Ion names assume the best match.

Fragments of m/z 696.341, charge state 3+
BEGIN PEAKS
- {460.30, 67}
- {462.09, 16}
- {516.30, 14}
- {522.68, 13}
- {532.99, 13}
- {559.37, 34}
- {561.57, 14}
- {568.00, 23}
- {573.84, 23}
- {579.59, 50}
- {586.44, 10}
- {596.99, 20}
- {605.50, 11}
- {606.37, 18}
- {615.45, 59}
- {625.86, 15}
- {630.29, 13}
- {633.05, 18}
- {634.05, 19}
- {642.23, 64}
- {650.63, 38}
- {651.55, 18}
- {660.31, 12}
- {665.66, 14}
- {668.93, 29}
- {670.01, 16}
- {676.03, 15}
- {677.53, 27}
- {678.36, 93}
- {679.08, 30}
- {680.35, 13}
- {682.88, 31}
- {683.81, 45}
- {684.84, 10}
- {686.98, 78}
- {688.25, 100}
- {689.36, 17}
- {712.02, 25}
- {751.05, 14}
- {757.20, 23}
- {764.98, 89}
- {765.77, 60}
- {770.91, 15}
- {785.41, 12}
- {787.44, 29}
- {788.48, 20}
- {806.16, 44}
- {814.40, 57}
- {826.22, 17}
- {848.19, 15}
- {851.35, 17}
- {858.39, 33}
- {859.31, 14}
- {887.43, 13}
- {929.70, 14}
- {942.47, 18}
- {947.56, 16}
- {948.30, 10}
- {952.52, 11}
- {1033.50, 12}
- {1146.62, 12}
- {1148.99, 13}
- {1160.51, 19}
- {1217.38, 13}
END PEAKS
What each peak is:
  460.30 y(4)
  559.37 y(5) +V
  688.25 y(6) +E
  787.44 y(7) +V
  858.39 y(8) +A
  579.59 b(10)^2+
  615.45 b(11)^2+ +A
  650.63 b(12)^2+ +A
  764.98 b(14)^2+ +VE
  814.40 b(15)^2+ +V
  689.36 y(6) 13C
  859.31 y(8) 13C
Call: SNRPLDEQSMAAVEVPSEK (confidence 0.99)
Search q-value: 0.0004
From protein: Uncharacterized protein (KP509_34G055000, A0A8T2QK62)
Position in protein: 2261-2279
Taxon: Ceratopteris richardii
Order taken from the database: S1-M10, P16-K19

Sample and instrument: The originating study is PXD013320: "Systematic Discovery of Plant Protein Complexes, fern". The biological material was derived from Ceratopteris richardii. Sample conditions: run type: fraction series; material: frond extract; extract: native extract, size exclusion chromatography. Enzyme used for proteolysis: trypsin. Instrument = Orbitrap Fusion. Fragments were measured at unit resolution, so match them within 0.5 m/z.